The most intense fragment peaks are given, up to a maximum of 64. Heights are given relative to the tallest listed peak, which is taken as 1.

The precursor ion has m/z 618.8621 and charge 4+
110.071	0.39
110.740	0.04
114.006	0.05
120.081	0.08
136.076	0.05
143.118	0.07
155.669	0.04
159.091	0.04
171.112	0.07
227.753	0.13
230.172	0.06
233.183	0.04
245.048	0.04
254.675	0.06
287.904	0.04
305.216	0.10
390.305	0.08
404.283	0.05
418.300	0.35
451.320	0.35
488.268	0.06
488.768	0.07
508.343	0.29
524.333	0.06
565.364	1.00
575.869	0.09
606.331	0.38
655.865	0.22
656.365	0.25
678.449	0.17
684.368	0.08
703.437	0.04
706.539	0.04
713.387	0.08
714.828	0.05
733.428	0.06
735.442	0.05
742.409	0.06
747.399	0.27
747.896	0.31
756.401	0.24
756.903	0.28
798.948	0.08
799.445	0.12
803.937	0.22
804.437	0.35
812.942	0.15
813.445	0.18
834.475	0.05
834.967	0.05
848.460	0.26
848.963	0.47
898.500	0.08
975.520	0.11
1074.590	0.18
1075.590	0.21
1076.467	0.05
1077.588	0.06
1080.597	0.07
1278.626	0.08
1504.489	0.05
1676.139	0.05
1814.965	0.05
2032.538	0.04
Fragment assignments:
m/z 451.320: y1+ +K[TMTpro]
m/z 508.343: y2+ +G
m/z 254.675: y2++
m/z 565.364: y3+ +G
m/z 678.449: y4+ +L
m/z 418.300: b1+ +[TMTpro]-I
m/z 733.428: b4+ +PSM
m/z 975.520: b6+ +NQ
m/z 1074.590: b7+ +V
m/z 606.331: b8++ +H
m/z 655.865: b9++ +V
m/z 684.368: b10++ +G
m/z 756.401: b12++ +GS
m/z 812.942: b13++ +L
m/z 848.460: b14++ +A
m/z 747.399: b12-H2O++
m/z 747.896: b12-NH3++
m/z 803.937: b13-H2O++
m/z 804.437: b13-NH3++
m/z 390.305: a1+
m/z 143.118: AV-CO internal
m/z 171.112: AV internal
m/z 110.071: imm. H
m/z 305.216: cleaved tag
m/z 656.365: b9++ M+1
m/z 756.903: b12++ M+1
m/z 813.445: b13++ M+1
m/z 848.963: b14++ M+1
m/z 1075.590: b7+ M+1
Top candidate: [TMTpro]-IPSMNQVHVGGSLAVLGGK[TMTpro]
Assignment confidence: confident
Mass error: +0.5 ppm; Backbone bonds with an ion: 14 of 18; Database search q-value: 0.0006; Protein match: Kelch-like protein 21 (KLHL21, Q9UJP4); Organism: Homo sapiens; Observed mass: 2471.419 Da

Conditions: Organism: Homo sapiens. Sample details: material: cells. Protein cleavage by trypsin. Fragmentation type: HCD.